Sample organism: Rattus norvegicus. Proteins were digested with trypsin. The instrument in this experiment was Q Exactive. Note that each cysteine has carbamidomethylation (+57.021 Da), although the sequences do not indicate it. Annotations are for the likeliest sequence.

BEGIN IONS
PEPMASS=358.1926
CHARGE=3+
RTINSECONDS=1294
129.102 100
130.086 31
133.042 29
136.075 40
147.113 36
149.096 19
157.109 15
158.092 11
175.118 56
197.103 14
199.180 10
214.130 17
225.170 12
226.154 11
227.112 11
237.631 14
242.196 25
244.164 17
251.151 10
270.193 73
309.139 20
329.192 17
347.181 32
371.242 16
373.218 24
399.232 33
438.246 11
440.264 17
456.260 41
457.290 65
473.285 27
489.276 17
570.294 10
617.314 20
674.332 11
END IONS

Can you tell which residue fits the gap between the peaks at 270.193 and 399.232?
The gap is 129.039, which matches glutamate (E), residue mass 129.043.

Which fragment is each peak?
{"y(1)-18": 129.102, "y(1)-17": 130.086, "imm. C(cam)": 133.042, "y(1)": 147.113, "int. GR": 214.130, "y(2)-18": 226.154, "a(2)": 242.196, "y(2)": 244.164, "b(2)": 270.193, "a(3)": 371.242, "b(3)": 399.232, "b(4)-18": 438.246, "y(4)-17": 440.264, "b(4)": 456.260, "y(4)": 457.290, "y(5)": 617.314, "y(6)": 674.332}

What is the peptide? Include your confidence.
- RLEGCGRPK: 99%

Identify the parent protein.
Solute carrier family 41 member (Slc41a3, A0A8I6A7H0), residues 57 to 65.

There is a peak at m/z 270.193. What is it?
Assignment for m/z 270.193: b(2), i.e. the first 2 residues (RL), charge 1+.

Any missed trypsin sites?
1, on the C-terminal side of R1.

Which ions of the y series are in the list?
y1, y2, y4, y5 and y6.